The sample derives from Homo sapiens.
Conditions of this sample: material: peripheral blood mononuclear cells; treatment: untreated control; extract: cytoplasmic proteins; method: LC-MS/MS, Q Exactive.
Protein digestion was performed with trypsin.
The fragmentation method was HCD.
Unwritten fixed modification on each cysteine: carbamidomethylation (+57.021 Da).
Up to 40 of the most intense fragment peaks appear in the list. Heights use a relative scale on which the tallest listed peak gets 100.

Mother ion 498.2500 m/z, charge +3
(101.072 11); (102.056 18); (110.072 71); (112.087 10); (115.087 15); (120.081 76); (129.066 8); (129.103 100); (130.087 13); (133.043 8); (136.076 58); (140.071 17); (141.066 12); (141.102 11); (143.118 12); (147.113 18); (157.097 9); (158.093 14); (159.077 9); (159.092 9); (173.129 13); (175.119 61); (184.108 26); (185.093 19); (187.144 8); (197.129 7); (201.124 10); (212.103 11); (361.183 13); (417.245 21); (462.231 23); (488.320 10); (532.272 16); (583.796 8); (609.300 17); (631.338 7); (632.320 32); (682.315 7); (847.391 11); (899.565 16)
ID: QTPSREYVDLER
Confidence: near certain, 99%
Other candidates: none
Molecular formula: C63H101N19O23
Precursor error: -2.4 ppm
Explained intensity: 36%
Bond coverage: 7 of 11
Species: Homo sapiens
Precursor neutral mass: 1491.728 Da
Labelled peaks: 101.072 a1; 102.056 Imm-E; 112.087 Imm-R-NH3; 136.076 Imm-Y; 158.093 y1-NH3; 175.119 y1; 212.103 b2-H2O; 417.245 y3; 462.231 y7++; 532.272 y4; 583.796 y9++; 631.338 y5; 632.320 y10++; 682.315 b6-NH3